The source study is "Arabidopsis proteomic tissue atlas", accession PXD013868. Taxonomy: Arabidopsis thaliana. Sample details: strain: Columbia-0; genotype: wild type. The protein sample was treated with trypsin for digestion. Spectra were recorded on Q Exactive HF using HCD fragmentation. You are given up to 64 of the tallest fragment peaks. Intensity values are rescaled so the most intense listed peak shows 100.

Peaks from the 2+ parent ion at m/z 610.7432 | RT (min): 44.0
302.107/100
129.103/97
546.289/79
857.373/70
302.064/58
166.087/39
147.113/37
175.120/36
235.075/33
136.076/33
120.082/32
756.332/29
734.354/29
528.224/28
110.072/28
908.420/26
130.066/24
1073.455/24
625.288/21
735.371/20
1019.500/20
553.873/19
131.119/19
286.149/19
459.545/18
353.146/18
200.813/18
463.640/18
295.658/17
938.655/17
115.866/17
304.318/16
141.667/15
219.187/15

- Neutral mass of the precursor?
  Neutral mass = 2 × (m/z − 1.00728) = 1219.472 Da.

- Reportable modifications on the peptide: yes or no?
  Yes. To be listed: oxidation on M1.

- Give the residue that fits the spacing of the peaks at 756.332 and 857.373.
  The step is 101.041; threonine (T) has residue mass 101.048 and matches it.

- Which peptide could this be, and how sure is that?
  {"M(+15.99)SETMDSFEK": "99%"}

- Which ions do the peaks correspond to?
  147.113 [y1], 625.288 [y5], 756.332 [y6], 857.373 [y7], 1073.455 [y9], 235.075 [b2], 129.103 [y1-H2O], 528.224 [y9-H2O(2+)], 120.082 [Imm-F]

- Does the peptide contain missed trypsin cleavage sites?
  No.